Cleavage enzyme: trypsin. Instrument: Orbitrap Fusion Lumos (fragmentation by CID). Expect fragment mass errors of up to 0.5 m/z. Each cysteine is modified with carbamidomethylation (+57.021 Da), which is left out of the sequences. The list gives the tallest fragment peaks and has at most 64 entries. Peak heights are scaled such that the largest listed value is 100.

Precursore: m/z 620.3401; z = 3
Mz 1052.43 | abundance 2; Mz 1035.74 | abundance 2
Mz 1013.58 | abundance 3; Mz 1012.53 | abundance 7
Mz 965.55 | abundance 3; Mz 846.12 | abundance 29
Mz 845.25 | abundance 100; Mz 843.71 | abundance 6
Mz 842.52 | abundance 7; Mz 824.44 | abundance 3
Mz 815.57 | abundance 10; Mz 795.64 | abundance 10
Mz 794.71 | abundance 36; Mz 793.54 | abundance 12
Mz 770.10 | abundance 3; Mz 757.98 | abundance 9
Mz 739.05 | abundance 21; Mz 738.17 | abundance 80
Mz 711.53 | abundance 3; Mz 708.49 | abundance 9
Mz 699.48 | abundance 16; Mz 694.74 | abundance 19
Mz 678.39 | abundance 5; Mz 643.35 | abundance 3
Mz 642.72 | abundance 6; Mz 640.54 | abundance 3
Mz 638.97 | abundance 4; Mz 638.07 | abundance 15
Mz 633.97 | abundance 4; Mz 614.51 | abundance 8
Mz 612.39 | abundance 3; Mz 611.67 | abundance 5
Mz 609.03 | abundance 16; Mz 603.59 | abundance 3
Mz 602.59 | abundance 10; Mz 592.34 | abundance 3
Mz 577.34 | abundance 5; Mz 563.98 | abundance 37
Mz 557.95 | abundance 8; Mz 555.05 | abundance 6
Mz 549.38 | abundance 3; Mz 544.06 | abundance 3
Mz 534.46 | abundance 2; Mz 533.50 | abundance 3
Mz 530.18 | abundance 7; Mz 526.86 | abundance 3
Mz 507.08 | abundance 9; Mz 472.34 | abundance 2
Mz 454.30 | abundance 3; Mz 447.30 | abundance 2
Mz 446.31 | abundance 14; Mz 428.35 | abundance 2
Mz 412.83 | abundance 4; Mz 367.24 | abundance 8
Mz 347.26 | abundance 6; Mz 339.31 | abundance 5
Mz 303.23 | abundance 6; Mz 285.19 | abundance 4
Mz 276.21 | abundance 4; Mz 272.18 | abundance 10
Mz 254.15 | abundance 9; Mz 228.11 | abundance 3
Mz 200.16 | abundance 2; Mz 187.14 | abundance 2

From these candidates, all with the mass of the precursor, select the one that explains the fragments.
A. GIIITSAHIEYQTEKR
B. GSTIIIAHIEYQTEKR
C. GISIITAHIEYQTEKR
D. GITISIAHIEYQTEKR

Option D.

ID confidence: 0.99
Ions assigned: b3-18 = 254.15 | b3 = 272.18 | y2-18 = 285.19 | y2 = 303.23 | b4-18 = 367.24 | b5 = 472.34 | y14(3+) = 563.98 | y9(2+) = 602.59 | precursor-18(3+) = 614.51 | y10(2+) = 638.07 | y5-18 = 643.35 | y11(2+) = 694.74 | y12(2+) = 738.17 | b8 = 793.54 | y13(2+) = 794.71 | y6 = 824.44 | y14(2+) = 845.25 | b10 = 1035.74